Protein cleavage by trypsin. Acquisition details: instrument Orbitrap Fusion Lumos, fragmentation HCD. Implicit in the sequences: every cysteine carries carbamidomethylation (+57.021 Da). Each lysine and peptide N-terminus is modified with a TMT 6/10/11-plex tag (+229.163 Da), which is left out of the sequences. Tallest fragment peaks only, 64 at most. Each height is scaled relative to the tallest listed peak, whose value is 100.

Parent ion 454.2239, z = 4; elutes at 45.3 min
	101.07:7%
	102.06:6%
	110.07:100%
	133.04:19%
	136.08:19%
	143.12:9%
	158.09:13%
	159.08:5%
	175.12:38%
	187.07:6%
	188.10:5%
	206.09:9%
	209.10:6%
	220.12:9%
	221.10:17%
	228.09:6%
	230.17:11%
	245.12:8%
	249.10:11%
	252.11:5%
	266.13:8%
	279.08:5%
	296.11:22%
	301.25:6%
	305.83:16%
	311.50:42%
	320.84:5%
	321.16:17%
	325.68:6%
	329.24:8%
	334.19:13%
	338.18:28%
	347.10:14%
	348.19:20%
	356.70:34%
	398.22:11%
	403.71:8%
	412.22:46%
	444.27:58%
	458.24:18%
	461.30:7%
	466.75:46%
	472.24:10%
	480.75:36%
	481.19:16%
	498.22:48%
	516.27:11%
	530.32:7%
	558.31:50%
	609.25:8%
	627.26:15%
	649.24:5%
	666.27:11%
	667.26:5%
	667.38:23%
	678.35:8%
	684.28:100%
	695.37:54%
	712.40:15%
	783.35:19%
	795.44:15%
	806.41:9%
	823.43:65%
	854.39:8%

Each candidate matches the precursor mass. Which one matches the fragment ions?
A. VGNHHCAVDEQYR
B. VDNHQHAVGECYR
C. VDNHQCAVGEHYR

Candidate B, VDNHQHAVGECYR. Ion matches (b and y): 3 for A, 17 for B and 10 for C.

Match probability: 0.99
Peak labels: 110.07 [immonium H]; 684.28 [y(5)]; 823.43 [b(5)]; 444.27 [b(2)]; 695.37 [b(4)]; 558.31 [b(3)]; 498.22 [y(3)]; 412.22 [b(5)^2]; 175.12 [y(1)]; 480.75 [b(6)^2]; 338.18 [y(2)]; 667.38 [a(4)]; 348.19 [b(4)^2]; 136.08 [immonium Y]; 133.04 [immonium C(cam)]; 783.35 [y(6)]; 321.16 [y(2)-NH3]; 481.19 [y(3)-NH3]; 795.44 [a(5)]; 627.26 [y(4)]; 347.10 [internal GEC]; 158.09 [y(1)-NH3]; 230.17 [tag ion]; 516.27 [b(7)^2]; 666.27 [y(5)-H2O]; 472.24 [b(6)-NH3^2]; 806.41 [b(5)-NH3]; 329.24 [b(1)]; 609.25 [y(4)-H2O]; 678.35 [b(4)-NH3]; 266.13 [internal HQ]; 403.71 [b(5)-NH3^2]; 854.39 [y(7)]; 530.32 [a(3)]; 101.07 [immonium Q]; 209.10 [internal HA]; 102.06 [immonium E]; 301.25 [a(1)]; 187.07 [internal GE]; 320.84 [b(6)^3]; 667.26 [y(5)-NH3]; 159.08 [internal GE-CO]; 252.11 [internal NH]